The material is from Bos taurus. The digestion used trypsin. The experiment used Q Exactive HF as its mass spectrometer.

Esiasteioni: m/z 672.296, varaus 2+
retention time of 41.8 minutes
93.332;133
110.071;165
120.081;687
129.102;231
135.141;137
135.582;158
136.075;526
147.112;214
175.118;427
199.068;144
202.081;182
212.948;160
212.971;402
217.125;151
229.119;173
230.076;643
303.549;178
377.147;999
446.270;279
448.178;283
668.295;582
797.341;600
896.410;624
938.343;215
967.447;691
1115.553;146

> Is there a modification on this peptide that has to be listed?
Negative.

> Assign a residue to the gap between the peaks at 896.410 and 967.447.
For a gap of 71.037, the match is alanine (A), with residue mass 71.037.

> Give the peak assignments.
y1 +R = 175.12, y5 = 668.30, y6 +E = 797.34, y7 +V = 896.41, y8 +A = 967.45, b2 +ND = 230.08, b3 +F = 377.15, b4 +A = 448.18, a2 = 202.08, VE internal = 229.12, imm. F = 120.08, imm. Y = 136.08

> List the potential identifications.
NDFAVESYENR (confidence 99%)

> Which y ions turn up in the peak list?
y1, y5, y6, y7 and y8.

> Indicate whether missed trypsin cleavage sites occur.
Missed sites: 0.